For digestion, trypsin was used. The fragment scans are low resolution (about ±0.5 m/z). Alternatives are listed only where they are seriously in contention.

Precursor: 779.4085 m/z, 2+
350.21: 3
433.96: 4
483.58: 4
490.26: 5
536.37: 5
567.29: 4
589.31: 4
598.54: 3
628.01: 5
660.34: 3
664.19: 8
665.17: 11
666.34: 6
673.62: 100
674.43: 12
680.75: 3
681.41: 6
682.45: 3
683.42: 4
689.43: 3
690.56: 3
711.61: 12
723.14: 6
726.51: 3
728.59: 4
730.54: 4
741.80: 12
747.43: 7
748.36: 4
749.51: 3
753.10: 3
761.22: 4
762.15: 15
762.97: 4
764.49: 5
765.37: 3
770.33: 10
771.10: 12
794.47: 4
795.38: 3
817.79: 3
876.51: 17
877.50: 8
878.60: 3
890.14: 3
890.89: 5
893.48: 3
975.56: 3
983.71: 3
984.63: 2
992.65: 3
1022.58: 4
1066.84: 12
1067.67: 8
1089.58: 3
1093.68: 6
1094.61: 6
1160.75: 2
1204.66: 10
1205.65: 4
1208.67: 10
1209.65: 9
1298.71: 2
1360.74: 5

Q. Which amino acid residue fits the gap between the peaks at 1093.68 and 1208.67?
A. The distance between the peaks is 114.99, which fits the residue mass of aspartate (D), 115.03.

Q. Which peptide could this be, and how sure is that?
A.
1. LVHDTDIVEFELK (confidence 0.99)

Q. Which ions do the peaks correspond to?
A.
350.21,b3
536.37,y4
673.62,y11²⁺
681.41,b6
682.45,b6+i
747.43,y6-NH3
748.36,y6-NH3+i
764.49,y6
765.37,y6+i
770.33,parent-H2O²⁺
794.47,b7
876.51,b8-NH3
893.48,b8
975.56,y8-NH3
992.65,y8
1022.58,b9
1093.68,y9
1208.67,y10
1209.65,y10+i
1298.71,b11

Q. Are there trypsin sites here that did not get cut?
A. No, none.

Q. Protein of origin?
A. Biotin carboxyl carrier protein of acetyl-CoA carboxylase (CHLRE_17g715250v5, A8JDA7), residues 68 to 80.

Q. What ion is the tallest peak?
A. The signal at m/z 673.62 corresponds to y11²⁺, namely the last 11 residues (HDTDIVEFELK), charge 2+.